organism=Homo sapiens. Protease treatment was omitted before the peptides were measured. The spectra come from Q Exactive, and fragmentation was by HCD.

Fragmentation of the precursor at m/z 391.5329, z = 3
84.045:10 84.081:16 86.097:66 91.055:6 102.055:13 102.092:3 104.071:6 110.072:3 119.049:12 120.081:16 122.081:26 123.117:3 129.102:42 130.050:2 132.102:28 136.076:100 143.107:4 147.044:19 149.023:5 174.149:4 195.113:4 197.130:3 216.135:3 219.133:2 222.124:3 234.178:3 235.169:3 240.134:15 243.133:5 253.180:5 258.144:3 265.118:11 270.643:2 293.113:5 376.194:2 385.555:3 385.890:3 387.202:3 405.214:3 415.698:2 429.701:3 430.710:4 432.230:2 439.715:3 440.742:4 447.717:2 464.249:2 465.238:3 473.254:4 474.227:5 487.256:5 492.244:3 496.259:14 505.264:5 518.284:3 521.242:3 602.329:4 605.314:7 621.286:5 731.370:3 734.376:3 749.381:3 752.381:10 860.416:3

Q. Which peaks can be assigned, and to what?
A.
* 132.102 = y1 +L
* 518.284 = y4 +KEE
* 605.314 = y5 +S
* 752.381 = y6 +F
* 440.742 = y7²⁺ +K
* 505.264 = y8²⁺ +E
* 293.113 = b2 +YE
* 243.133 = y2-H2O
* 734.376 = y6-H2O
* 432.230 = y7-NH3²⁺
* 496.259 = y8-H2O²⁺
* 447.717 = b7-H2O²⁺
* 265.118 = a2
* 216.135 = internal SK
* 240.134 = internal EK-H2O
* 258.144 = internal EK
* 387.202 = internal EKF-H2O
* 405.214 = internal EKF
* 492.244 = internal EKFS
* 84.045 = imm(E-H2O)
* 84.081 = imm(K-NH3)
* 86.097 = imm(L/I)
* 102.055 = imm(E)
* 120.081 = imm(F)
* 136.076 = imm(Y)

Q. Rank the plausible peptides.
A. YEKFSKEEL, probability 99%

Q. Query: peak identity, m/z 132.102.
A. You are looking at y1 at m/z 132.102, which corresponds to the last residue (L), charge 1+.

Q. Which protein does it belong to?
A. Cell division cycle 5-like protein (CDC5L, Q99459), residues 621 to 629.

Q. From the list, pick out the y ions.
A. y1, y4, y5, y6, y7 and y8.